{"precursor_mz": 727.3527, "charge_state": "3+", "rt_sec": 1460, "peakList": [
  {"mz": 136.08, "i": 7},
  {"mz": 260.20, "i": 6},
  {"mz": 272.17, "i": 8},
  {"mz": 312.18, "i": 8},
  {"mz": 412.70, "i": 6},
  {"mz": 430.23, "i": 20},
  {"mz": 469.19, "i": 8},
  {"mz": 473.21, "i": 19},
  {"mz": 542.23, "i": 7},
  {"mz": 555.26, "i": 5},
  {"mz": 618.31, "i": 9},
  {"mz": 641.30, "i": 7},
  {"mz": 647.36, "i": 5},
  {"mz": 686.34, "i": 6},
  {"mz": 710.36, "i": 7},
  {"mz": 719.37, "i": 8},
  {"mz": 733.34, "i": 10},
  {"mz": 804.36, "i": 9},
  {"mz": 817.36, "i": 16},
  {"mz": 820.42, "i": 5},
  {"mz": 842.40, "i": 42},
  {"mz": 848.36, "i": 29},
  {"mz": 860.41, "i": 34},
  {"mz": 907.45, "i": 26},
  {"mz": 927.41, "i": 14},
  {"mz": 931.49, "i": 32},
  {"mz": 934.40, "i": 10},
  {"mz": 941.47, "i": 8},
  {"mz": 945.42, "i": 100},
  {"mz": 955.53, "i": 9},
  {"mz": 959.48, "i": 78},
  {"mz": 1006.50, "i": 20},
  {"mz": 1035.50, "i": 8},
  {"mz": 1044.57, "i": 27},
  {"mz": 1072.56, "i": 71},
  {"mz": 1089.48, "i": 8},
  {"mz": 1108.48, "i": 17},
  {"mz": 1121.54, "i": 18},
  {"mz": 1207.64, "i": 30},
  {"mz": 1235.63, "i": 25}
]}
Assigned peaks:
mz,ion
430.23,y4
618.31,y6 +ST
733.34,y7 +D
848.36,y8 +N(deam)
945.42,y9 +P
473.21,y9^2+
1108.48,y10 +Y
686.34,b6
860.41,b8 +SS
959.48,b9 +V
1072.56,b10 +L
1235.63,b11 +Y
927.41,y9-18
555.26,b5-18
842.40,b8-18
941.47,b9-18
931.49,a9
1044.57,a10
1207.64,a11
136.08,imm(Y)
Leading candidate: ERAESISSVLYPN(deam)DSTPEGK (confidence 90%)
Mods: deamidation on N13 | Elemental formula: C92H146N24O37 | Monoisotopic mass: 2179.0281 Da | Share of listed intensity explained: 75% | Bond coverage: 9 of 19 | Source protein: Alpha-1,4 glucan phosphorylase (PPAR00522_LOCUS10682, A0A7S0V133) | Residues: 310-329

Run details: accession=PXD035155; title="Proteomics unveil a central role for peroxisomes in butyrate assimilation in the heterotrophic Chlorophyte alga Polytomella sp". Organism: Polytomella sp. SAG 198.80. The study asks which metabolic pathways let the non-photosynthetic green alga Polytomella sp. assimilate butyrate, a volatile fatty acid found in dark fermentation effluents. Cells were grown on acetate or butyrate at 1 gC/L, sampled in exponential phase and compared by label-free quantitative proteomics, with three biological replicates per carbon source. Sample conditions: strain: SAG 198.80; material: cells; medium: HAP medium with acetate (1 gC/L); time: exponential growth phase. The digesting enzyme was trypsin. Source instrument: Q Exactive HF.